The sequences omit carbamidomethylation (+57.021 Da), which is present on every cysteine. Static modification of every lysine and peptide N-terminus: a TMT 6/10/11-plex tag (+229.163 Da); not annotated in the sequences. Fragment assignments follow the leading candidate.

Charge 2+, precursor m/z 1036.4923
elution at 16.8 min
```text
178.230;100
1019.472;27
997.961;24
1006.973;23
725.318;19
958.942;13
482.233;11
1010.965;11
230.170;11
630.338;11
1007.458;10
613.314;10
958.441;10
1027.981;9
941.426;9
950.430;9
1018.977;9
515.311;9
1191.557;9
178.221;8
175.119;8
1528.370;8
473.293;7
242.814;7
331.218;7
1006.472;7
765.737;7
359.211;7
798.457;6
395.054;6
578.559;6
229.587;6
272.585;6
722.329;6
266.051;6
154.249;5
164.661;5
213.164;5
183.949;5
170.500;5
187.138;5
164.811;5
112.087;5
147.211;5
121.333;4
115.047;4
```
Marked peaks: {"imm R-NH3": 112.087, "y1": 175.119, "whole tag": 230.170, "a1": 331.218, "b1": 359.211, "y4": 482.233, "b2": 515.311, "b3-NH3": 613.314, "b3": 630.338, "y6": 725.318, "p-NH3^2": 1027.981, "b9": 1191.557}
Rank 1: ERDQGGFGDRNEYGSR - 0.90
Modifications: only the fixed ones; Elemental formula: C82[13C]4H131N28[15N]O31; Calculated monoisotopic mass: 2070.9670 Da; Cleavages seen: 7 of 15; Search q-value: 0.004; Protein's organism: Rattus norvegicus

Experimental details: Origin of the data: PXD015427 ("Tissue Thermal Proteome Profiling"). The analysed material came from Rattus norvegicus. Proteins were proteolysed with trypsin. Setup: Q Exactive, HCD.